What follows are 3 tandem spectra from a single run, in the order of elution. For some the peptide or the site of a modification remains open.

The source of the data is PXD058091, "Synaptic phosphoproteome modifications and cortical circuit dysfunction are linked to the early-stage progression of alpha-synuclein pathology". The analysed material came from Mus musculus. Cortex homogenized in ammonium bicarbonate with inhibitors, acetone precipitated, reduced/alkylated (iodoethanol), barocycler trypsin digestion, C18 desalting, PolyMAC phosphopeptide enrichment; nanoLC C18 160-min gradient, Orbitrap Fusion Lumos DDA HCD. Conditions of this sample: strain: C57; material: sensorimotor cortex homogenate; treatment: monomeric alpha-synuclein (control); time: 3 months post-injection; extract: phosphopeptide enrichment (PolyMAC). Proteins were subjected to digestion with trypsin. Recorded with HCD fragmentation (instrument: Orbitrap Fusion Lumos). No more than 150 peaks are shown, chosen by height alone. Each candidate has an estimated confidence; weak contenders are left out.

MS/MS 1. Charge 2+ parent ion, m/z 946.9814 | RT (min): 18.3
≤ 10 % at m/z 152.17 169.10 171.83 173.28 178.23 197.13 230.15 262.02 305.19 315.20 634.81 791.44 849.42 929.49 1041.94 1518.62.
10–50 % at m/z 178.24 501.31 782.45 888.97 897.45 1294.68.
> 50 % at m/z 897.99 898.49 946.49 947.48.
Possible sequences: not identified
Measured neutral mass: 1891.948 Da

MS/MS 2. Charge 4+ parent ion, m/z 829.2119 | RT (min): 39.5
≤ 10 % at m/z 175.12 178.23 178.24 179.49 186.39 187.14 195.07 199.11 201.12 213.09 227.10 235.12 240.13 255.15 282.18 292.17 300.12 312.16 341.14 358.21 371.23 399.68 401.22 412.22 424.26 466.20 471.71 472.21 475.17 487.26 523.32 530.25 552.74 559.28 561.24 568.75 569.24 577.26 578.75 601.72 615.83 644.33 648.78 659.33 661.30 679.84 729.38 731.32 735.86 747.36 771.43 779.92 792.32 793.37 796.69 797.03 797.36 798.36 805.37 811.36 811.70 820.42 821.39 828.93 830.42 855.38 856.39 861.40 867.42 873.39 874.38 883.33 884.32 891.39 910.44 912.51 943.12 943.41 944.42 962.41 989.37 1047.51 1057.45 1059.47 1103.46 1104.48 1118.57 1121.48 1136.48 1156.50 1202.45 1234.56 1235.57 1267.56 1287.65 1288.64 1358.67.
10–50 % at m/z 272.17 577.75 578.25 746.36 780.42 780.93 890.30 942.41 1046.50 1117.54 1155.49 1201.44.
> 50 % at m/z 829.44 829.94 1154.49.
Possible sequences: not identified
Measured neutral mass: 3312.818 Da
A peptide near this m/z would explain some peaks: VTVAGLAGKDPVQC(+57.02)SR, charge 2, m/z 829.44; its peaks: y1 (175.12), b2 (201.12), b4 (371.23), y6 (746.36), b10 (912.51), y9 (1046.50), y10 (1117.54), y12 (1287.65)

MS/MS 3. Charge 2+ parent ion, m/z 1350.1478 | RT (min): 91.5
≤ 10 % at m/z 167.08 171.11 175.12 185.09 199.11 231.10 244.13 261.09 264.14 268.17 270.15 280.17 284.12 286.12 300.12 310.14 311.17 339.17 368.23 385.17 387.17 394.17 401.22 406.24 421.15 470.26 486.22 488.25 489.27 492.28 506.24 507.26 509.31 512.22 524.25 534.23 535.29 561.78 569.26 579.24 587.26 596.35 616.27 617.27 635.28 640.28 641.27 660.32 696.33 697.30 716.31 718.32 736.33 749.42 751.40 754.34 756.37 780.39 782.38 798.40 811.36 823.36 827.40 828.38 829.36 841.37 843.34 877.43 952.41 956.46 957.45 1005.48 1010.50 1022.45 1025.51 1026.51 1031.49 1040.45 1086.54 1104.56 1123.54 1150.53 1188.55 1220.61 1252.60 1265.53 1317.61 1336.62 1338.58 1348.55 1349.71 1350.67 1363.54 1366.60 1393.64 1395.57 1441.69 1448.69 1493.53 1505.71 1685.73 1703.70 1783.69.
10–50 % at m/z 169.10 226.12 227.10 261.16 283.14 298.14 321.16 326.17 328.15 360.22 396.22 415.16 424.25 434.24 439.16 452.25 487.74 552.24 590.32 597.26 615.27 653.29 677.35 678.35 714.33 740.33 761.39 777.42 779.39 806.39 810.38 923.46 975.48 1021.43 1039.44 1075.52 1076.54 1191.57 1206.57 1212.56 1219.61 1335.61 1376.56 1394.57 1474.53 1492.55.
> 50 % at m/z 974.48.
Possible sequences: no confident match
Measured neutral mass: 2698.281 Da